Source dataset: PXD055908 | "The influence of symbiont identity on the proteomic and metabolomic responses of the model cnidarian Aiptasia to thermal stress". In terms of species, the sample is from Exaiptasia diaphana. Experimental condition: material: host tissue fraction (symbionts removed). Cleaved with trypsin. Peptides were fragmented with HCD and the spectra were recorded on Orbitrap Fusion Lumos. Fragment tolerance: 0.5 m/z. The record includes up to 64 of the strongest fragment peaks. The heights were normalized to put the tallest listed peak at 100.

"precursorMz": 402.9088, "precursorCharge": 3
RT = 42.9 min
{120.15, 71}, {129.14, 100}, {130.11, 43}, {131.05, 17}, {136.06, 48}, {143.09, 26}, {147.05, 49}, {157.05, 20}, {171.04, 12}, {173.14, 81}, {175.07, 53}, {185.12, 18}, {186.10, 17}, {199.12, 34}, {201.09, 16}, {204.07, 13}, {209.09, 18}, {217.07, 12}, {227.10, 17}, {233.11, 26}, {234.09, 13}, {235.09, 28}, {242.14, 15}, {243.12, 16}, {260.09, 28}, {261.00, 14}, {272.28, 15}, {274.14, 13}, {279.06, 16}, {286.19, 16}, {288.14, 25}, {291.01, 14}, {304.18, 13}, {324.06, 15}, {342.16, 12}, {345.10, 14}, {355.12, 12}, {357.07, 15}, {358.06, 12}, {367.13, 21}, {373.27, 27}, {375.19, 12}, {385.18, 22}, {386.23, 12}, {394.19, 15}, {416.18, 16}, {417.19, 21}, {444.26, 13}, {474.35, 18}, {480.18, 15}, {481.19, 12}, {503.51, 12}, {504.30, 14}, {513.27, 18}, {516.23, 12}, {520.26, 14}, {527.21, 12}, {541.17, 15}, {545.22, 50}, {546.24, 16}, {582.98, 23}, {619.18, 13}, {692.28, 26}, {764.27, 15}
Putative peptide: not identified